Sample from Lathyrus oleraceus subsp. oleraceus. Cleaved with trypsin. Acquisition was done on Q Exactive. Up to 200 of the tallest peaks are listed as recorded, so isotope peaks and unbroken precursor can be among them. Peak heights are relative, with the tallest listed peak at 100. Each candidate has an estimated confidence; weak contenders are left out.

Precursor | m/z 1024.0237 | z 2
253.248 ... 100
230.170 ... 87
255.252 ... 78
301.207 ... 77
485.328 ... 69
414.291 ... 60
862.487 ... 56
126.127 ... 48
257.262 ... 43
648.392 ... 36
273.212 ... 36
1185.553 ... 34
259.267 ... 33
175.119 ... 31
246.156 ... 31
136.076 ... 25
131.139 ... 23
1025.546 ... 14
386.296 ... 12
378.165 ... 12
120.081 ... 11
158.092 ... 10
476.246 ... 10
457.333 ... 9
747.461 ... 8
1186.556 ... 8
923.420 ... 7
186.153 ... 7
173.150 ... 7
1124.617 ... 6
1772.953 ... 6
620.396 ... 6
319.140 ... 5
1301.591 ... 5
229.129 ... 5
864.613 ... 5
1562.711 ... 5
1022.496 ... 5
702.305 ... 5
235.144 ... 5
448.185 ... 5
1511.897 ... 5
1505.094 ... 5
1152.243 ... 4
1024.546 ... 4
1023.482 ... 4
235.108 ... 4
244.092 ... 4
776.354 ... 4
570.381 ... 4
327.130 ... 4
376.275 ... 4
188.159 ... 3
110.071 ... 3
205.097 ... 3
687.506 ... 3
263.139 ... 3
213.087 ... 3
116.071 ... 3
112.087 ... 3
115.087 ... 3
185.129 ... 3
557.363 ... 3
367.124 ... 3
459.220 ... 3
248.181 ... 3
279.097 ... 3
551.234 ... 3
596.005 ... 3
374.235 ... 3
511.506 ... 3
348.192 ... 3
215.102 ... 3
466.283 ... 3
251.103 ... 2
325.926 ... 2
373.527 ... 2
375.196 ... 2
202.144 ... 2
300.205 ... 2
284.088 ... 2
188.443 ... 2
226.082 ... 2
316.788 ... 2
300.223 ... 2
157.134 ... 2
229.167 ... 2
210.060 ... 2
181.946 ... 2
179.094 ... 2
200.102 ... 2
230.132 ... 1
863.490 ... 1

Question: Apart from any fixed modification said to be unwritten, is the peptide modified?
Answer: Yes, it bears a TMT 6/10/11-plex tag on the N-terminus.

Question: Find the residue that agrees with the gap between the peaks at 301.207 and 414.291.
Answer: The gap is 113.084, which matches leucine or isoleucine (L/I), residue mass 113.084.

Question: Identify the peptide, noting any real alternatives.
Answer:
1. [TMT6plex]-ALAYVDYVFGNETEAR (confidence 99%)

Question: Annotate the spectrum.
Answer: 175.119 y1, 246.156 y2, 375.196 y3, 476.246 y4, 776.354 y7, 923.420 y8, 1185.553 y10, 1562.711 y13, 301.207 b1, 414.291 b2, 485.328 b3, 648.392 b4, 747.461 b5, 862.487 b6, 1124.617 b8, 158.092 y1-NH3, 229.129 y2-NH3, 459.220 y4-NH3, 702.305 y6-NH3, 273.212 a1, 386.296 a2, 457.333 a3, 620.396 a4, 157.134 int LA-CO, 185.129 int LA, 205.097 int FG, 215.102 int VD, 226.082 int NE-H2O, 235.108 int AY, 235.144 int YV-CO, 244.092 int NE, 251.103 int DY-CO, 263.139 int YV, 279.097 int DY, 319.140 int FGN, 348.192 int LAY, 378.165 int YVD, 448.185 int FGNE, 112.087 R-NH3 immonium, 120.081 F immonium, 136.076 Y immonium, 230.170 whole tag, 126.127 reporter, 131.139 reporter, 230.132 y2-NH3 isotope, 863.490 b6 isotope, 1186.556 y10 isotope